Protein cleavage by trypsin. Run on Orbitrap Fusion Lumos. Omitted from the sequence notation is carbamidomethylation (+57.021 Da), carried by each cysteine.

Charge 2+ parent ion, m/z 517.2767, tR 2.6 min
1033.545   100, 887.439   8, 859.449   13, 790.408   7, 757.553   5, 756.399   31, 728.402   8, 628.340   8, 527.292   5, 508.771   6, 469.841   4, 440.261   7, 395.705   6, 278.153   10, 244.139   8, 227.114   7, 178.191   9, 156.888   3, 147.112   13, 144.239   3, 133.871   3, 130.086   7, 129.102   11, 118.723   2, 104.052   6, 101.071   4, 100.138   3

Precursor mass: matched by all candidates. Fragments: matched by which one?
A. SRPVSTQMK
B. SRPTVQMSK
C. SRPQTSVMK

Pick A, SRPVSTQMK.

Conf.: confident, 99%
Fragment assignments:
y1: 147.112
y2: 278.153
y7: 790.408
y7(2+): 395.705
b2: 244.139
b4: 440.261
b5: 527.292
b6: 628.340
b7: 756.399
b8: 887.439
y1-18: 129.102
y1-17: 130.086
b2-17: 227.114
a7: 728.402
a8: 859.449
parent: 1033.545
immonium Q: 101.071
immonium M: 104.052